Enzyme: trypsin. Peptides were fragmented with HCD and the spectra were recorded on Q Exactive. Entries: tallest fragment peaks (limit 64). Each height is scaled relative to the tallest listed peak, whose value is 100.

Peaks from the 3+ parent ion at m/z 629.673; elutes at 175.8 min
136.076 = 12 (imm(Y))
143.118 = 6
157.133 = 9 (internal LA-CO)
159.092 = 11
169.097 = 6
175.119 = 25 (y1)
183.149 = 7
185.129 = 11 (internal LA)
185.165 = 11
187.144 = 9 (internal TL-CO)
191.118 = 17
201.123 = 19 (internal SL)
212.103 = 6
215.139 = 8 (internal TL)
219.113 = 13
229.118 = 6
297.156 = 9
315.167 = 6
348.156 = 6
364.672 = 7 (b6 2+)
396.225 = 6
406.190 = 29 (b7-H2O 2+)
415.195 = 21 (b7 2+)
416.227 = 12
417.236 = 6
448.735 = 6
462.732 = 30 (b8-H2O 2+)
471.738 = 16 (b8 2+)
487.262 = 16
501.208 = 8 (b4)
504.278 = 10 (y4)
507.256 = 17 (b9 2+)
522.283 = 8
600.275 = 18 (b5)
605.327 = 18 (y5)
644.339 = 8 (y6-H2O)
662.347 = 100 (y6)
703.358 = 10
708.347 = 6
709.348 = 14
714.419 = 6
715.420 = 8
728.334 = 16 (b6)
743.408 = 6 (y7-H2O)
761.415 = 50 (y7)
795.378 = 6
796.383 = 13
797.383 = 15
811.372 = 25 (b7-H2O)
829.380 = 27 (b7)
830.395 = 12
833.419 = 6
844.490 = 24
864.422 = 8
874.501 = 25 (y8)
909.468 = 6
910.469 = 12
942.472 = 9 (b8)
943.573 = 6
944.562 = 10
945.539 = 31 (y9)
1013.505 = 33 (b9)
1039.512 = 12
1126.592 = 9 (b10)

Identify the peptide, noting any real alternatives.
{"HAEYVQTLALVGTSLER": "very high, 99%"}